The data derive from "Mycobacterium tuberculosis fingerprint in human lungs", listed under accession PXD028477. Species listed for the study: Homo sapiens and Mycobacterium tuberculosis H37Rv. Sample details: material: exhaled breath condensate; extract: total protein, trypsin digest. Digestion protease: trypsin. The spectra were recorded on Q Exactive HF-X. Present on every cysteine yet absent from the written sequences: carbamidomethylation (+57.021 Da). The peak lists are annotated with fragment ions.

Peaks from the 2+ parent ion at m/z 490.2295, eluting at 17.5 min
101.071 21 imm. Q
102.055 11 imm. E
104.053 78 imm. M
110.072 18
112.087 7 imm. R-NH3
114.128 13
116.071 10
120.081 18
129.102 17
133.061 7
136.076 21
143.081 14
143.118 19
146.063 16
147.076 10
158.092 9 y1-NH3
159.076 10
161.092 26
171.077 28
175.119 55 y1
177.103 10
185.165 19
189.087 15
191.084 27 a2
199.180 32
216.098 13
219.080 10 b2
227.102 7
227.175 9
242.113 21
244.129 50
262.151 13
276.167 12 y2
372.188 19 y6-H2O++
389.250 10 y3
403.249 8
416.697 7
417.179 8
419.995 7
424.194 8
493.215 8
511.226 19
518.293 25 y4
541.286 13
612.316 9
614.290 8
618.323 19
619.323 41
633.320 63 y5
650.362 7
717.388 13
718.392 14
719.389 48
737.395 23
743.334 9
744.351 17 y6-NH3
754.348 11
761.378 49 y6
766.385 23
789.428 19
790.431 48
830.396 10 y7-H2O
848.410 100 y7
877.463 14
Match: MSQDELTR, 99%
Modifications: none
Bond coverage: 7 of 7
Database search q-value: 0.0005
Taxon: Mycobacterium tuberculosis
Precursor neutral mass: 978.444 Da